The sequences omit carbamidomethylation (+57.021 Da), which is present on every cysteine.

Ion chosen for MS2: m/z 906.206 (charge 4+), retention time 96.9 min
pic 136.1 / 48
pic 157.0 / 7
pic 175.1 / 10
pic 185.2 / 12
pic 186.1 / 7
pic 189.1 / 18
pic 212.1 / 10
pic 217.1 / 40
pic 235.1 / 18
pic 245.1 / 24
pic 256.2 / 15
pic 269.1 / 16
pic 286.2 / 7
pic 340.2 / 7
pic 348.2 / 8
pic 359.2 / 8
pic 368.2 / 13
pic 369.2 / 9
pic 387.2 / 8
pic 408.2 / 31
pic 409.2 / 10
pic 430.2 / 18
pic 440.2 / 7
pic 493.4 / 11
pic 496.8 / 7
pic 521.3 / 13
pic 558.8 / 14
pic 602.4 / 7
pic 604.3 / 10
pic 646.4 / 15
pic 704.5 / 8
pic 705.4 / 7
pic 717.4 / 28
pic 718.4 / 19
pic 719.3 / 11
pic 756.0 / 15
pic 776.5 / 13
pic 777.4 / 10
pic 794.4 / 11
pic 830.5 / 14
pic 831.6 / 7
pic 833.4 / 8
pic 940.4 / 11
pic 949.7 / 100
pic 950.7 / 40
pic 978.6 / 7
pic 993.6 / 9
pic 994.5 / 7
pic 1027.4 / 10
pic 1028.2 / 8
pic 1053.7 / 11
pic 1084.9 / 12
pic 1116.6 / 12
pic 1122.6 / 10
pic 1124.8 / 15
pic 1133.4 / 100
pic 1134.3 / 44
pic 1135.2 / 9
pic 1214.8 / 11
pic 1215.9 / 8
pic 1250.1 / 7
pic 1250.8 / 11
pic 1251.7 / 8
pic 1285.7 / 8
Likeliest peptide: SEPFYITTAIAYPNGVPHIGHAYEYIATDAIAR [high]
Intensity explained: 49%; Bond coverage: 13 of 32; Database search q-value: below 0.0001; Organism: Mycolicibacterium smegmatis; Measured neutral mass: 3620.795 Da; Order not shown by the fragments: S1-E2, P3-I10, Y12-P13, N14-V16, P17-A22, T28-D29, A30-A32
Identified fragments: 175.1 [y1], 430.2 [y4], 646.4 [y6], 717.4 [y7], 830.5 [y8], 993.6 [y9], 1122.6 [y10], 1285.7 [y11], 949.7 [y17(2+)], 1084.9 [y20(2+)], 1214.8 [y22(2+)], 1250.1 [y23(2+)], 217.1 [b2], 1250.8 [b23(2+)], 189.1 [a2], 286.2 [a3], 756.0 [y21(3+) or b21(3+)], 1124.8 [b21-H2O(2+) or y21-NH3(2+)], 1133.4 [y21(2+) or b21(2+)], 136.1 [imm(Y)], 831.6 [y8 isotope], 994.5 [y9 isotope]

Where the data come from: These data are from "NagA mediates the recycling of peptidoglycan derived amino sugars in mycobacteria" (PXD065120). Sample organism: Mycolicibacterium smegmatis. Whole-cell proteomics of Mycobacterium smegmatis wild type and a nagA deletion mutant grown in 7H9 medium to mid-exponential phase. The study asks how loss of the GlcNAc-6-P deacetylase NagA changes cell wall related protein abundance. Recorded for this sample: material: whole cells; medium: Middlebrook 7H9; time: mid-exponential phase (OD600 0.8); genotype: wild type. Proteins were digested with trypsin. Measured on Orbitrap Fusion. Expect fragment mass errors of up to 0.5 m/z.